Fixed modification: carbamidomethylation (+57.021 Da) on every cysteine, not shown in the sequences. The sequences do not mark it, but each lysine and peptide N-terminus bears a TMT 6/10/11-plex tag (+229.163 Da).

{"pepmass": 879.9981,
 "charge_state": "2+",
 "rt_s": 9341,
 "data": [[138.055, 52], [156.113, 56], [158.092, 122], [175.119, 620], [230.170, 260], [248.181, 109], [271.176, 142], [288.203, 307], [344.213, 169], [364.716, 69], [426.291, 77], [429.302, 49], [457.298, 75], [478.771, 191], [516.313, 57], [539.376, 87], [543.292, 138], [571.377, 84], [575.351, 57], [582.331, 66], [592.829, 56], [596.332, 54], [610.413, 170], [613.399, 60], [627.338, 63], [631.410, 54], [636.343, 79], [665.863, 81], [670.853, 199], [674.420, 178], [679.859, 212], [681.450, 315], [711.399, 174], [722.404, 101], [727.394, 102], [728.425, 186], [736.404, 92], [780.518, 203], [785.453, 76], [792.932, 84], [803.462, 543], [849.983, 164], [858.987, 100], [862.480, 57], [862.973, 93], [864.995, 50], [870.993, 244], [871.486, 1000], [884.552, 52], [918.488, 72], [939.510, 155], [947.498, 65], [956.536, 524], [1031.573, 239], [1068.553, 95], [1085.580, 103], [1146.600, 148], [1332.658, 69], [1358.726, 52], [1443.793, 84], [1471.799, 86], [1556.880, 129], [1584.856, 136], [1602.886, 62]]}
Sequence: NLRDIDEVSSLLR
ID confidence: high, 99%
Mass error: -1.3 ppm; Matched intensity: 72%; Bonds covered: 12 of 12; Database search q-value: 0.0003; Protein match: T-complex protein 1 subunit theta (CCT8, P50990); Taxon: Homo sapiens
Fragment ions: 158.092 y1-NH3, 175.119 y1, 230.170 whole tag, 271.176 y2-NH3, 288.203 y2, 344.213 b1, 429.302 a2, 457.298 b2, 478.771 b6²⁺, 543.292 b7²⁺, 575.351 y5, 592.829 b8²⁺, 613.399 b3, 627.338 b9-H2O²⁺, 636.343 b9²⁺, 670.853 b10-H2O²⁺, 674.420 y6, 679.859 b10²⁺, 711.399 b4-NH3, 727.394 b11-H2O²⁺, 728.425 b4, 736.404 b11²⁺, 785.453 y7-H2O, 803.462 y7, 870.993 prec-H2O²⁺, 871.486 prec-NH3²⁺, 918.488 y8, 939.510 b6-NH3, 956.536 b6, 1031.573 y9, 1068.553 b7-NH3, 1085.580 b7, 1146.600 y10, 1443.793 a11, 1471.799 b11

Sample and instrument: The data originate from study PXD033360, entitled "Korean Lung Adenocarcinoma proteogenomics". Taxonomy: Homo sapiens. Sample conditions: material: lung tissue; clinical group: never-smoker lung adenocarcinoma without EGFR or ALK alteration; extract: tryptic peptides, high-pH reversed-phase fraction, global proteome; fraction: 18. Enzymatic digestion was performed using trypsin. Note that the data were acquired on Q Exactive with HCD fragmentation.